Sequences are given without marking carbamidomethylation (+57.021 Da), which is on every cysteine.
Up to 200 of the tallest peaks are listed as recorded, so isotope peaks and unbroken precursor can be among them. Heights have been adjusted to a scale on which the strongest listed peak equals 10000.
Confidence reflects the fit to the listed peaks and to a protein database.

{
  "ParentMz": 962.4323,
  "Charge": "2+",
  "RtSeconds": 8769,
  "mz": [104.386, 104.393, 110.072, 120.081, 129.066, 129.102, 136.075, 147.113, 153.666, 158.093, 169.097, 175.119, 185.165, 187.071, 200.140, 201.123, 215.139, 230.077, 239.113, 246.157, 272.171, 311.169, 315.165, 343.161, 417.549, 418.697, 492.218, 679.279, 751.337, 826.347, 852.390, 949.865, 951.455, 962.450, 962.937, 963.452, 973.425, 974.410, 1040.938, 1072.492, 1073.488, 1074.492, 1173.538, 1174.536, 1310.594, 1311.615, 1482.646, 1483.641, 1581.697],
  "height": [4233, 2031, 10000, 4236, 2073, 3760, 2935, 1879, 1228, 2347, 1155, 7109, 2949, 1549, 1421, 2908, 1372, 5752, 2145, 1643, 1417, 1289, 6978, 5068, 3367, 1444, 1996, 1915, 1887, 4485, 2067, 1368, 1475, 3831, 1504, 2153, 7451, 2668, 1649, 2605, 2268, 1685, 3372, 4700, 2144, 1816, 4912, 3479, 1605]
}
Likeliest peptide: GGDIVGDHTVFFCGTGER
Assignment confidence: 99%
Runners-up: none found
Mods: only the fixed ones; Formula: C82H122N24O28S; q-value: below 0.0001; From protein: 4-hydroxy-tetrahydrodipicolinate reductase (dapB, Q7WGH5); Residues: 212-229; Order taken from the database: G1-D3, G6-D7, C13-E17
Assignments: 110.072 Imm-H; 120.081 Imm-F; 158.093 y1-NH3; 175.119 y1; 187.071 int. GE; 201.123 int. TV; 230.077 b3; 239.113 int. HT; 315.165 a4; 343.161 b4; 679.279 y6; 751.337 b8; 826.347 y7; 852.390 b9; 951.455 b10; 973.425 y8; 1072.492 y9; 1073.488 y9 iso1; 1074.492 y9 iso2; 1173.538 y10; 1174.536 y10 iso1; 1310.594 y11; 1482.646 y13; 1483.641 y13 iso1; 1581.697 y14

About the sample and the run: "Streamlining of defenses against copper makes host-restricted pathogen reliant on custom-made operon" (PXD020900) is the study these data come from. Species sampled: Bordetella bronchiseptica. French press lysis; ultracentrifugation into soluble and insoluble fractions; short SDS-PAGE stacking, one gel slice per sample, in-gel trypsin digestion; nanoLC C18 500 mm, 170 min gradient; Q Exactive HCD top-15 DDA. Conditions of this sample: material: cells; medium: Stainer-Scholte medium. Digestion protease: trypsin. Instrument of acquisition: Q Exactive.